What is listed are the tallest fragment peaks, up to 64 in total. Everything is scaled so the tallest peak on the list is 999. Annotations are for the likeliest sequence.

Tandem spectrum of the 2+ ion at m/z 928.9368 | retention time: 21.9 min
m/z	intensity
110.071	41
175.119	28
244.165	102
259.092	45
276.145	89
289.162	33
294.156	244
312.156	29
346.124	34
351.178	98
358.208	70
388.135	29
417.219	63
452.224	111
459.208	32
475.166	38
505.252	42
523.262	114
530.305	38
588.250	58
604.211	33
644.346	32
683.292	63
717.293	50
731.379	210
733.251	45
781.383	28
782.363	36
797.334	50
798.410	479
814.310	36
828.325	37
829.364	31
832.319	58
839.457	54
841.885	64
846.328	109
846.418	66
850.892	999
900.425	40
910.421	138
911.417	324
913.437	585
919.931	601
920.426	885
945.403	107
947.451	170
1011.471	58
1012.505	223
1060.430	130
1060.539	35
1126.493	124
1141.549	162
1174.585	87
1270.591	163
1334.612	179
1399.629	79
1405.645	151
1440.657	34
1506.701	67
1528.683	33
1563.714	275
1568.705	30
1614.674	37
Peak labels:
  110.07 immonium H
  175.12 y1
  276.15 b3-H2O
  289.16 y2
  294.16 b3
  351.18 b4
  417.22 y3
  452.22 b5
  505.25 b6-H2O
  523.26 b6
  530.31 y4
  644.35 y5
  683.29 b7
  731.38 y6
  782.36 y14^2
  797.33 b8
  841.89 b16^2
  850.89 y15^2
  900.43 y16^2
  910.42 b9
  919.93 parent-H2O^2
  920.43 parent-NH3^2
  947.45 y8
  1011.47 b10
  1060.54 y9
  1126.49 b11
  1174.59 y10
  1334.61 y11
  1405.65 y12
  1440.66 b14
  1506.70 y13
  1563.71 y14
  1568.71 b15
Suggested sequence: GVHGTAC[+57.0215]NLTDSNLQNR
Reliability: near certain, 99%
Modifications: carbamidomethylation on C7
Theoretical neutral mass: 1855.8595 Da
Precursor error: -0.2 ppm
Matched intensity: 61%
Neutral mass: 1855.859 Da

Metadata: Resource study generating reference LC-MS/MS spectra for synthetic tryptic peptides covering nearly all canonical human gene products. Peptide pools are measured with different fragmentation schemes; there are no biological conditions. Sample details: run type: standard. Fragmentation technique: HCD. Sample: chemically synthesised peptides.